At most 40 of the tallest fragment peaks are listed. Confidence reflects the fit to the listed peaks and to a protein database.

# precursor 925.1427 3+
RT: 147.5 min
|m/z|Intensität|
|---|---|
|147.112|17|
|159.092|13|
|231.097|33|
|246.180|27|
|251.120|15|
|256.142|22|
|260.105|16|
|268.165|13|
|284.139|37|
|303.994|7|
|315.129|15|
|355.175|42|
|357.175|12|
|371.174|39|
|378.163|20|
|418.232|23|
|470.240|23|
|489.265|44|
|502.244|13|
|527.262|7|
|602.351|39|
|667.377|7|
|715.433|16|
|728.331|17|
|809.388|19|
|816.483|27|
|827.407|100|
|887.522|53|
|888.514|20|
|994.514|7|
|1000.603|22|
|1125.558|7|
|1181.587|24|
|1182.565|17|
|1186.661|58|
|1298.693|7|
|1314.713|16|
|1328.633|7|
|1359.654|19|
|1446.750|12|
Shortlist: {"C[Carbamidomethyl]PLVGSNVPWAFMQGEIATILAGDVK": 0.99}
Modifications: carbamidomethylation on C1
Theoretical neutral mass: 2772.3979 Da
Intensity explained: 81%
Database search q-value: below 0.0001
What each peak is: {"y1": 147.112, "Imm-W": 159.092, "y2": 246.180, "PW-CO internal": 256.142, "MQ internal": 260.105, "PW internal": 284.139, "QGE internal": 315.129, "PWA internal": 355.175, "LAGD internal": 357.175, "b3": 371.174, "y4": 418.232, "b4": 470.240, "y5": 489.265, "PWAF internal": 502.244, "b5": 527.262, "y6": 602.351, "y7": 715.433, "b7": 728.331, "b8-H2O": 809.388, "y8": 816.483, "b8": 827.407, "y9": 887.522, "y10": 1000.603, "b11": 1181.587, "y12": 1186.661, "y25-NH3^2": 1298.693, "y13": 1314.713, "b12": 1328.633}

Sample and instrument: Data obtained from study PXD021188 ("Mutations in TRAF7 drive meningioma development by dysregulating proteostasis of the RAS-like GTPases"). The sample originates from Homo sapiens. Sample conditions: material: primary meningeal cells; extract: tryptic digest, total proteome. Peptides were generated by digestion with trypsin. Analysis was carried out on Q Exactive HF.